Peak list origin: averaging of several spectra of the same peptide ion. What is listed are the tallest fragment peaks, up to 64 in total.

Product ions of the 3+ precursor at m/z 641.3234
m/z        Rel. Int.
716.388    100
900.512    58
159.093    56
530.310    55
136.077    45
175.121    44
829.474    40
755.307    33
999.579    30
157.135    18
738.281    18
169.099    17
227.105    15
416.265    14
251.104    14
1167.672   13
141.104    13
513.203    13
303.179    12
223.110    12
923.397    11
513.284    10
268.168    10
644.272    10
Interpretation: YSFDNQPAVALWNLQR
Probability: 0.99
Formula: C88H128N24O25 | Theoretical neutral mass: 1920.9482 Da | Backbone bonds with an ion: 11 of 15 | Protein match: Protein nucleotidyltransferase SelO (selO, P77649) | Protein positions: 281-296 | Stretches of unproven order: Y1-S2, F3-D4, N5-Q6, P7-A8
Fragment assignments: imm(Y) (136.08), PA-CO internal (141.10), imm(W) (159.09), PA internal (169.10), y1 (175.12), a2 (223.11), b2 (251.10), PAV internal (268.17), y2 (303.18), y3 (416.27), b4 (513.20), y4-NH3 (513.28), y4 (530.31), y5 (716.39), b6-NH3 (738.28), b6 (755.31), y6 (829.47), y7 (900.51), b8 (923.40), y8 (999.58), y10 (1167.67)

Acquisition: The biological source of the sample is Escherichia coli. Fragmentation was done with HCD.